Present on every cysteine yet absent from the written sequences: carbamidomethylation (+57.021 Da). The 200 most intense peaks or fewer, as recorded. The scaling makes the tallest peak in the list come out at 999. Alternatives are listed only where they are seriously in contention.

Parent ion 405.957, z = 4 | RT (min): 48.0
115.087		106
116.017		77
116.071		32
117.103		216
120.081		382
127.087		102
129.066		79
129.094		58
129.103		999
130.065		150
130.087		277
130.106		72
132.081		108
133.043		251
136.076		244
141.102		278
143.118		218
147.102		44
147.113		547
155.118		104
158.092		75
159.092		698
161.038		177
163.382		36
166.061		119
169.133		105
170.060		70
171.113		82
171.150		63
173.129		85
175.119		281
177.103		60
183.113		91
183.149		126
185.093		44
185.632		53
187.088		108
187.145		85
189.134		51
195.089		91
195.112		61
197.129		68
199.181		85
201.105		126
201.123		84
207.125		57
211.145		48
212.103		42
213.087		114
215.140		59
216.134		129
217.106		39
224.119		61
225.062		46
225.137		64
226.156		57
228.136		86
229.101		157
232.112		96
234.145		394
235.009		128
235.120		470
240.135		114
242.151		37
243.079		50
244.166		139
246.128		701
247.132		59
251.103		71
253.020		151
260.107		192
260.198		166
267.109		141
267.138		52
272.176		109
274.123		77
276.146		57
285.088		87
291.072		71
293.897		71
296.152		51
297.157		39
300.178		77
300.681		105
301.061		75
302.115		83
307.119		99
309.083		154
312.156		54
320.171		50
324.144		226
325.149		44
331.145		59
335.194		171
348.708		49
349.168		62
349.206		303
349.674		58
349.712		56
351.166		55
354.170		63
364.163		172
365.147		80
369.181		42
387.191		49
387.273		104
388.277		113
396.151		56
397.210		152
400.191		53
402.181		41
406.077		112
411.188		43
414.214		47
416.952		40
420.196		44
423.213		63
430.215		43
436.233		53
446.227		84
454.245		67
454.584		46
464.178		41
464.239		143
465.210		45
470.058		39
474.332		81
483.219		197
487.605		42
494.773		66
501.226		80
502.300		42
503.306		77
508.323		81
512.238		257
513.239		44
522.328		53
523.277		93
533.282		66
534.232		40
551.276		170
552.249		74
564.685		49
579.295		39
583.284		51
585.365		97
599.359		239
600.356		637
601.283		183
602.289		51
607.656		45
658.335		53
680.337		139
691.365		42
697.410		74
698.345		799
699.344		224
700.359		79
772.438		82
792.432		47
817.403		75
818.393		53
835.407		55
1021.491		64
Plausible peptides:
1) VCIGAVWHPHETSK (confidence 0.99)
PTMs: only the fixed ones; Calculated mass: 1619.7878 Da; Matched intensity: 33%; Cleavages seen: 10 of 13; Species: Homo sapiens; Observed mass: 1619.799 Da; Order not fixed by the main ion series: V1-C2, I3-G4, A5-V6
Interpreted peaks: 129.103 (y1-H2O), 130.087 (y1-NH3), 130.106 (y1-H2O iso1), 133.043 (imm. C(cam)), 147.113 (y1), 159.092 (y3-H2O^2), 201.105 (y5^3), 216.134 (y2-H2O), 228.136 (internal-GAV), 232.112 (a2), 234.145 (y2), 242.151 (internal-IGA), 260.107 (b2), 331.145 (internal-CIG), 335.194 (y3), 349.674 (y6^2), 364.163 (internal-PHE), 402.181 (internal-CIGA), 414.214 (internal-GAVW), 423.213 (internal-VWH), 430.215 (b4), 446.227 (y4-H2O), 464.239 (y4), 465.210 (internal-PHET), 579.295 (b10^2), 583.284 (y5-H2O), 601.283 (y5), 602.289 (y5 iso1), 680.337 (y6-H2O), 698.345 (y6), 699.344 (y6 iso1), 817.403 (y7-H2O), 818.393 (y7-NH3), 835.407 (y7), 1021.491 (y8)

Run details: Sample species: Homo sapiens. The study sought proteins that specifically recognise 8-oxo-guanosine ribonucleotides embedded in DNA, using biotinylated double-stranded oligonucleotide baits in pull-down assays followed by LC-MS/MS. Baits carried an unmodified ribo-G, an 8-oxo-riboG, or a ribose abasic-site analogue (rF) opposite dC, each under two IP conditions (300 and 400). The protein sample was treated with trypsin for digestion. Acquisition details: instrument Q Exactive, fragmentation HCD.